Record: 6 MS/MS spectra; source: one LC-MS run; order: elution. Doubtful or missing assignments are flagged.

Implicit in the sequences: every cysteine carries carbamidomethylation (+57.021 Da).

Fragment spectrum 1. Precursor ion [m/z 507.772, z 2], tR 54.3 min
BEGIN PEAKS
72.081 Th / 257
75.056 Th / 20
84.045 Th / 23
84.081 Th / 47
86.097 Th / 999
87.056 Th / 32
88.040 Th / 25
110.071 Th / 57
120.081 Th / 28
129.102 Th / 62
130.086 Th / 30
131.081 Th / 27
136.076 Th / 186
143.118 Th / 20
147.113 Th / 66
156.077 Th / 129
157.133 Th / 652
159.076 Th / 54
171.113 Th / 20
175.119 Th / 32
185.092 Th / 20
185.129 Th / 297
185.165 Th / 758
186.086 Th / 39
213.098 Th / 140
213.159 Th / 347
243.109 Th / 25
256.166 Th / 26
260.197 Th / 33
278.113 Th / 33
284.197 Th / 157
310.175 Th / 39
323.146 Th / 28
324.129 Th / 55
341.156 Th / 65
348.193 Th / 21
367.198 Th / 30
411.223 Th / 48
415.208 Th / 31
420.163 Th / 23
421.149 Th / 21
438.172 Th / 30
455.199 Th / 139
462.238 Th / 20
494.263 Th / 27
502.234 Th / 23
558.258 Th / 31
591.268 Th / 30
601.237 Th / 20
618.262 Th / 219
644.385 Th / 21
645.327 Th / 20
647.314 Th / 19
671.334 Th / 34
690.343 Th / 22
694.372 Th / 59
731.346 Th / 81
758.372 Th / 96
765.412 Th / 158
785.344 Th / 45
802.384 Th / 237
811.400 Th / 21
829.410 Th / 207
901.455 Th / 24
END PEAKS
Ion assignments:
86.097	imm L/I
185.165	a2+
157.133	AL-CO internal
213.159	b2+
185.129	AL internal
72.081	imm V
802.384	y7+
618.262	y5+
136.076	imm Y
284.197	b3+
213.098	y2+
455.199	y4+
156.077	y1+
731.346	y6+
341.156	y3+
110.071	imm H
324.129	y3-NH3+
186.086	QG internal
278.113	YN internal
87.056	imm N
438.172	y4-NH3+
323.146	y3-H2O+
243.109	NQ internal
901.455	y8+
84.045	imm Q-NH3
348.193	ALY internal
601.237	y5-NH3+
171.113	VA internal
143.118	VA-CO internal
Potential peptides:
1. LVALYNQGH, 99%
Share of listed intensity explained: 77%
Cleavages seen: 8 of 8
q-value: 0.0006
Protein match: Synaptic vesicle membrane protein VAT-1 homolog (Vat1, Q62465)
Peptide ends: one end was not made by the enzyme

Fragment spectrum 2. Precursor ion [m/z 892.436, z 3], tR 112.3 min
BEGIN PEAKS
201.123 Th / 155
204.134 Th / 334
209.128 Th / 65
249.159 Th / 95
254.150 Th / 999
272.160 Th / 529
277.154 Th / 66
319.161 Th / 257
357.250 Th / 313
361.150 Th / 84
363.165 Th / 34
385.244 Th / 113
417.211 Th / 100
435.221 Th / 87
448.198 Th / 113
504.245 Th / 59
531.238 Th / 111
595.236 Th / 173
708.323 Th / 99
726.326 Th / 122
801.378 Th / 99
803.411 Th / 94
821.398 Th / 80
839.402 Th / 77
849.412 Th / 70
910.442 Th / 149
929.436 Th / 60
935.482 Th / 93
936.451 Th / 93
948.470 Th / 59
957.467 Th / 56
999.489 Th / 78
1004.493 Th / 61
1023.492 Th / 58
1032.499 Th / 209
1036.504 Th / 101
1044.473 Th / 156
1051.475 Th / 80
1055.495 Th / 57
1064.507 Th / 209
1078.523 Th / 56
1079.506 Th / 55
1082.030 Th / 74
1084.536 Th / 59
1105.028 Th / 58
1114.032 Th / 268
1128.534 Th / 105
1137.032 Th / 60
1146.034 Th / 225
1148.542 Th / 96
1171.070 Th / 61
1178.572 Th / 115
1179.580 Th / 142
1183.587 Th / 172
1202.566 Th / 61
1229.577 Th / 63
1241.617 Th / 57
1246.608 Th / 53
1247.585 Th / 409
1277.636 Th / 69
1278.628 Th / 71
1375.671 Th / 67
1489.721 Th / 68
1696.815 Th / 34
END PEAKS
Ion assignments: no assignments
Potential peptides: none found

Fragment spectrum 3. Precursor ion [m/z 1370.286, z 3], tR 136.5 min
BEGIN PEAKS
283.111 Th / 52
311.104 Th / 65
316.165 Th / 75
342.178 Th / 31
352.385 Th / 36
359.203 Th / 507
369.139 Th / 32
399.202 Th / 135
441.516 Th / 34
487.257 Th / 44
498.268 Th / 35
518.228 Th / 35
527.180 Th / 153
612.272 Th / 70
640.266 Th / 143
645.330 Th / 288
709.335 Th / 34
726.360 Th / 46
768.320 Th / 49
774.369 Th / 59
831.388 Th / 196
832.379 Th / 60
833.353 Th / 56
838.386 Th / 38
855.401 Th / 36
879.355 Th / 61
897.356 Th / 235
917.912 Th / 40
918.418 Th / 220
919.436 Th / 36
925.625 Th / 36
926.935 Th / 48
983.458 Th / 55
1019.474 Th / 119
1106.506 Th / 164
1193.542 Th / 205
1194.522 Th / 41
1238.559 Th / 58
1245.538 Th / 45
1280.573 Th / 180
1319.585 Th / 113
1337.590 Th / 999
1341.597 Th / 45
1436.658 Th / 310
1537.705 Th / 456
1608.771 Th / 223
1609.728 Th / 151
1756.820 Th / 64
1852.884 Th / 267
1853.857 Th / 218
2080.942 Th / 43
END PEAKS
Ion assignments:
1337.590	y14+
359.203	y3+
1537.705	y16+
1436.658	y15+
645.330	y6+
1852.884	y19+
897.356	b7+
1608.771	y17+
918.418	y9+
1193.542	y12+
831.388	y8+
1280.573	y13+
1106.506	y11+
527.180	b4+
640.266	b5+
1019.474	y10+
1319.585	y14-H2O+
316.165	PFA internal
612.272	a5+
311.104	b2+
879.355	b7-H2O+
774.369	y7+
1238.559	b10+
283.111	a2+
768.320	b6+
926.935	y19++
487.257	y4+
2080.942	y22+
342.178	y3-NH3+
Potential peptides:
1. M[Oxidation]YTDIQEPMLNAAQEQFGGNPFATVGSSSTSGEGTQPSR selected as M+2, 95%
Share of listed intensity explained: 81%
Cleavages seen: 22 of 38
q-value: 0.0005
Protein match: Ubiquilin-2 (Ubqln2, Q9QZM0)

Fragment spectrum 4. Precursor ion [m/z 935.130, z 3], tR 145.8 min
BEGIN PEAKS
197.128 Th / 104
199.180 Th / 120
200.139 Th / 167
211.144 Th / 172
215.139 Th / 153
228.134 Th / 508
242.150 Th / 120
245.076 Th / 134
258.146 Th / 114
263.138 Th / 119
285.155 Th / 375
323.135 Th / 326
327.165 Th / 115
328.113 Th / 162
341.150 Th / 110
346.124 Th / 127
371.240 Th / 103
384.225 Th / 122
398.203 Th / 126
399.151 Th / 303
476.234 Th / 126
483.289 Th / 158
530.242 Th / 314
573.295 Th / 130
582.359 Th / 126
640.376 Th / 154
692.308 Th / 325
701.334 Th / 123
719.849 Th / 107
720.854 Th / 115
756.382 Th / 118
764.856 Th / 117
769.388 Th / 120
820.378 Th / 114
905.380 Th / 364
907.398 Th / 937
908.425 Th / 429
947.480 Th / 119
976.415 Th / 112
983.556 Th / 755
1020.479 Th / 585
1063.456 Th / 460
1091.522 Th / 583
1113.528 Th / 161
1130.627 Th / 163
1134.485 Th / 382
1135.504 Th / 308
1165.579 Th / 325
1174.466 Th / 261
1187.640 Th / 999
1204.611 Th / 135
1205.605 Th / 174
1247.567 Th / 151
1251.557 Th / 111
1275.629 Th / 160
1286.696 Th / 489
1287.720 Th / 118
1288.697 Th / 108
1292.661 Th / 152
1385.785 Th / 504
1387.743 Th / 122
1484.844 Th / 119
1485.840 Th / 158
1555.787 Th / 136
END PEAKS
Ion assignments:
1020.479	b19-H2O++
1063.456	y10+
1134.485	y11+
905.380	y8+
1113.528	b10+
1247.567	y12+
1555.787	b14+
573.295	y5+
701.334	b6+
769.388	b14-H2O++
976.415	y9+
719.849	b13-H2O++
Potential peptides:
1. SRPCSLPVSELETVIASACGDAETPR selected as M+1, 90%
Share of listed intensity explained: 18%
Cleavages seen: 8 of 25
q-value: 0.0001
Protein match: E3 ubiquitin-protein ligase HECW1 (Hecw1, Q8K4P8)

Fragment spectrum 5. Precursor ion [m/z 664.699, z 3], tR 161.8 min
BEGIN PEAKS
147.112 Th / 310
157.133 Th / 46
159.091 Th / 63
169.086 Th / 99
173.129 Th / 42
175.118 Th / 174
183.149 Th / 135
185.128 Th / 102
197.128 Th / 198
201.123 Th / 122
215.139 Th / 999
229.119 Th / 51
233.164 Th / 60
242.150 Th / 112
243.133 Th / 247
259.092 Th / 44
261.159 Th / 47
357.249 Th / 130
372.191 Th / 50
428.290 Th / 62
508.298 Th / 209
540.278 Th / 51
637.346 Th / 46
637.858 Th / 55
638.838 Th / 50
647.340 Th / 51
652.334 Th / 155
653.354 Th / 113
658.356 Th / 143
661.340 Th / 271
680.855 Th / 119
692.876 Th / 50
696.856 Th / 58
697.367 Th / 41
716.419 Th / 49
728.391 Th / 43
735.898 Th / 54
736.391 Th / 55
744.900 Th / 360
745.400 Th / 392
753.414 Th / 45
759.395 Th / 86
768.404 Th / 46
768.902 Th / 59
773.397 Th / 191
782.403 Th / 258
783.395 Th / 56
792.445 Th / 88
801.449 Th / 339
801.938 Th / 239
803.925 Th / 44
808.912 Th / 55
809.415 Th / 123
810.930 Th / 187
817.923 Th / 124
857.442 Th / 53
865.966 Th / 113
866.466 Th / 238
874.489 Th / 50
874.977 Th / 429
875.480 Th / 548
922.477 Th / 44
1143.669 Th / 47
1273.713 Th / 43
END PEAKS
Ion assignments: no assignments
Potential peptides: unassigned

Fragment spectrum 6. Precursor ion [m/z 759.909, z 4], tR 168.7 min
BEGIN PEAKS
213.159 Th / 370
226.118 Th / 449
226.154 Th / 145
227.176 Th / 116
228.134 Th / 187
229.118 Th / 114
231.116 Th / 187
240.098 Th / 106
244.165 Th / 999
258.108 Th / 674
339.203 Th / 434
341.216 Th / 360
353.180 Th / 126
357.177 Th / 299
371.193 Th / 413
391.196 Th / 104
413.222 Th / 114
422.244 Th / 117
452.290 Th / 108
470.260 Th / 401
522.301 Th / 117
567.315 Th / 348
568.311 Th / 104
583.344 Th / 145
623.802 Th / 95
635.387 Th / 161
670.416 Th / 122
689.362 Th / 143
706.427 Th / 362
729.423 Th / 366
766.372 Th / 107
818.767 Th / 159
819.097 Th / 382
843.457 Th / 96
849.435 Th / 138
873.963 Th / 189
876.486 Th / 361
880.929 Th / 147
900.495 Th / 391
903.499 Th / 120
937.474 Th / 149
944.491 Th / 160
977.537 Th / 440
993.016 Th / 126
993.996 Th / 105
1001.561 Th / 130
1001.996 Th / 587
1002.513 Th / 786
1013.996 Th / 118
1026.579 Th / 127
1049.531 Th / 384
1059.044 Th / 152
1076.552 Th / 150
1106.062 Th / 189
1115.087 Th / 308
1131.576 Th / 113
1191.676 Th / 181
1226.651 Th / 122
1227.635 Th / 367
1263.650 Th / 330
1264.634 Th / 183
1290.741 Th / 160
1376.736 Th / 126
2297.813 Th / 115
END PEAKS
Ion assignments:
244.165	y2+
258.108	DAA internal
1001.996	y19++
339.203	IPQ internal
371.193	QEI internal
470.260	b4+
1049.531	y20-H2O++
213.159	b2+
1227.635	y23++
341.216	b3+
567.315	PQLLD internal
1115.087	y21++
357.177	VQE internal
1106.062	y21-H2O++
1264.634	y11+
944.491	y18++
226.154	y2-H2O+
583.344	b5+
689.362	y12++
1026.579	y9+
993.016	y19-H2O++
353.180	QEI-H2O internal
670.416	y6+
452.290	IPQL internal
623.802	y11-H2O++
Potential peptides:
1. IVQEIPQLLDAAASPLIAEQEVLEALPK, carrying a calcium ion in place of two protons (+37.947 Da) at an undetermined site, 40%

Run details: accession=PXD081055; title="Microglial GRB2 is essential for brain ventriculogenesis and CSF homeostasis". organism=Mus musculus. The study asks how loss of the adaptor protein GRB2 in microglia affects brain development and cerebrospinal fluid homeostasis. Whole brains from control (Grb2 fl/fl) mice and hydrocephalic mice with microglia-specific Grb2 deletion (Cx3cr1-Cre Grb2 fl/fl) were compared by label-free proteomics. Whole brain lysed in RIPA, reduced, alkylated, chloroform/methanol precipitated, LysC/trypsin digested, C18 desalted; nanoLC (nanoACQUITY C18, 180 min gradient) on Q Exactive Plus, data-dependent top-20 HCD, label-free quantification. Sample conditions: material: whole brain; genotype: wild type (Grb2 fl/fl control). The digest was prepared with trypsin. Acquisition details: instrument Q Exactive Plus, fragmentation HCD.